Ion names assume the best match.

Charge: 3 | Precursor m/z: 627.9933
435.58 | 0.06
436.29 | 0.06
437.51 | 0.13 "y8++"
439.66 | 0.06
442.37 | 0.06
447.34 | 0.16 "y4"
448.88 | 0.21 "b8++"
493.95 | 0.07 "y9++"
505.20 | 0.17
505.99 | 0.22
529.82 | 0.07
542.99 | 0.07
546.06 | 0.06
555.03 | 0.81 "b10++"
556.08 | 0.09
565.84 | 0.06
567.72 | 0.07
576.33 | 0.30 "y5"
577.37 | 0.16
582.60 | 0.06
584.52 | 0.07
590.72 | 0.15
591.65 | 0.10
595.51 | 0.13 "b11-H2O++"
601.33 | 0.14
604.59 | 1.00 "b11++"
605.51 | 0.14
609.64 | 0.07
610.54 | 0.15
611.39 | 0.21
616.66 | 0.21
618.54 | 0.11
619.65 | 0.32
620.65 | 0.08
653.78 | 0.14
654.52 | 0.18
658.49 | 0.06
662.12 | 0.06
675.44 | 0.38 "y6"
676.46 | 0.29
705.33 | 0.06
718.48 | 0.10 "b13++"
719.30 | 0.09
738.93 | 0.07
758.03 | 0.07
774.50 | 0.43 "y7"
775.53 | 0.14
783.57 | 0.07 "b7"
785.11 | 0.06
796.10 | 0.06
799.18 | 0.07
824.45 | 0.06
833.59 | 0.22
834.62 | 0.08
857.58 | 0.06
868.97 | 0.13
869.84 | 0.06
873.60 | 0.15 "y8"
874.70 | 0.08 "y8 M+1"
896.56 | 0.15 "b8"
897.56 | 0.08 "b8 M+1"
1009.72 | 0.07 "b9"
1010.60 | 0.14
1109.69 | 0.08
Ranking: {"AHSSVDWLIVVVENDAK": 0.99}
Modifications: none; Elemental formula: C84H132N22O27; Mass error: -2.7 ppm; Matched intensity: 45%; Cleavages seen: 7 of 16; Protein match: Trafficking protein particle complex subunit 10 (Trappc10, Q3TLI0); Taxon: Mus musculus

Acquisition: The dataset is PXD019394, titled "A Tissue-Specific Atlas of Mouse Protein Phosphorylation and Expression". The material is from Mus musculus. Protease: trypsin. The measurements used LTQ Orbitrap as the mass spectrometer and CID for fragmentation. Fragment m/z values are accurate only to about 0.5.